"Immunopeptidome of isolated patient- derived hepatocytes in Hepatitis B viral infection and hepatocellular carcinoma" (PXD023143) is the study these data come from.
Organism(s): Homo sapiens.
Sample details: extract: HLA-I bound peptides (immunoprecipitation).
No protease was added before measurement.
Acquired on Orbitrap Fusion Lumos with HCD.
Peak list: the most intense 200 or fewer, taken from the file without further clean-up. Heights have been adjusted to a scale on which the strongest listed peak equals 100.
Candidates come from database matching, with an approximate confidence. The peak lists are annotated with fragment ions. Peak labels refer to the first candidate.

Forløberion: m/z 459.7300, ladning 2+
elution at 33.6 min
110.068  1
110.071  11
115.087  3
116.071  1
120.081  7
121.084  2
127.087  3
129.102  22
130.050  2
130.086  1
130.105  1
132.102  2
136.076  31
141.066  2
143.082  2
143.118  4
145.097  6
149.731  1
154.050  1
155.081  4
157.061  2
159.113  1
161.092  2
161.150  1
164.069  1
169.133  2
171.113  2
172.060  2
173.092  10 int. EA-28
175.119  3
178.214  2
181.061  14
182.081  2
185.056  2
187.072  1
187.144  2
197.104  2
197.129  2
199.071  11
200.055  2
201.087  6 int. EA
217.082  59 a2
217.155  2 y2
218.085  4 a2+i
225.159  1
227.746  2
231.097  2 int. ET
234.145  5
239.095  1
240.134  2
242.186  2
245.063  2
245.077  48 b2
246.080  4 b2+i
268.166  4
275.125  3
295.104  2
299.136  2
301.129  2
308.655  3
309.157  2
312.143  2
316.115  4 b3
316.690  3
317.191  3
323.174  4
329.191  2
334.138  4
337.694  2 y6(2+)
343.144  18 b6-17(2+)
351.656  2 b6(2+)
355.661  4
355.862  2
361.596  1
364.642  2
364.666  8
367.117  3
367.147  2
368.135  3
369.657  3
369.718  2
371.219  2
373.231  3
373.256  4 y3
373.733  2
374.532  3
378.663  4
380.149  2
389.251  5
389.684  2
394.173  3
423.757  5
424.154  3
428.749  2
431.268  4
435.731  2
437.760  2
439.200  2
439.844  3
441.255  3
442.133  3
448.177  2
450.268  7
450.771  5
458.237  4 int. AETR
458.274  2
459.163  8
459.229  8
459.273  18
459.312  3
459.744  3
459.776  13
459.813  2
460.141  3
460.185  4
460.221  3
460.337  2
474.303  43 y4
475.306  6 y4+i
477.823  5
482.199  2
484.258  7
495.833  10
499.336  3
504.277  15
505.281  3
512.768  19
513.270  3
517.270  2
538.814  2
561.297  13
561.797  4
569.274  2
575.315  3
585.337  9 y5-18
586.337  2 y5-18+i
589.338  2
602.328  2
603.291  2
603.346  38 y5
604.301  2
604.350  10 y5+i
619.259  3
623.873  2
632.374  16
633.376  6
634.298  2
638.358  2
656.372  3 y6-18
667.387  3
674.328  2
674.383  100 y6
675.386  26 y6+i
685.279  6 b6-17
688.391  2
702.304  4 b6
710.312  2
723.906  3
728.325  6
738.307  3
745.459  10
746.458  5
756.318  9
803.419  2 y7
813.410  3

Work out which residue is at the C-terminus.
Valine, symbol V.

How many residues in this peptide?
A total of 8 residues.

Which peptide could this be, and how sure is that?
- DEAETRVV [very strong, 99%]